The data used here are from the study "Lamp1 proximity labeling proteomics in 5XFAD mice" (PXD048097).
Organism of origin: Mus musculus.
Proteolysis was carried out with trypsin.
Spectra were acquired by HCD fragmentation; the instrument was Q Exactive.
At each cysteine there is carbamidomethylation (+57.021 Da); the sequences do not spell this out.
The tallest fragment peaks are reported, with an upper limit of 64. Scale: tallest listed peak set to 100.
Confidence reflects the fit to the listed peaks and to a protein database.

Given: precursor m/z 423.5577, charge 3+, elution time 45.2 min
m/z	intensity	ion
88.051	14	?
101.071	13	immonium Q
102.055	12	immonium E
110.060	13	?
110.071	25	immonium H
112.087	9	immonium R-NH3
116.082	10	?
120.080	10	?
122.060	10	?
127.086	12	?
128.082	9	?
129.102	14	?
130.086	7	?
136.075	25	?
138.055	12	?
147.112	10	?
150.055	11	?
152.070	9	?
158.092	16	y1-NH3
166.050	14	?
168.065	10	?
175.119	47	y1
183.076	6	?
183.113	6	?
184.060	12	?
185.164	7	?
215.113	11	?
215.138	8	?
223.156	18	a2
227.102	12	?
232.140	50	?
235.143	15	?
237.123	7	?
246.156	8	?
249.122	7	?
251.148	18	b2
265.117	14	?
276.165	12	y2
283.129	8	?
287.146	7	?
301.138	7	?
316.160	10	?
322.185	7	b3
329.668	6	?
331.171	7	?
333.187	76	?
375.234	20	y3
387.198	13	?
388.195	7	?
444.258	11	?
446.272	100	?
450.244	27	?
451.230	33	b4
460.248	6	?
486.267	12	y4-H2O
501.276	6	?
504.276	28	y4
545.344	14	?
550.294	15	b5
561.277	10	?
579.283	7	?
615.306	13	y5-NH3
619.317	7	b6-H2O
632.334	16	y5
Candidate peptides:
1. HIAEVSQEVTR (99%)
Modified residues: none
Elemental formula: C53H89N17O19
Monoisotopic mass: 1267.6521 Da
Mass error: -0.6 ppm
Intensity explained: 32%
Cleavages seen: 9 of 10
Taxon: Mus musculus
Order taken from the database: H1-I2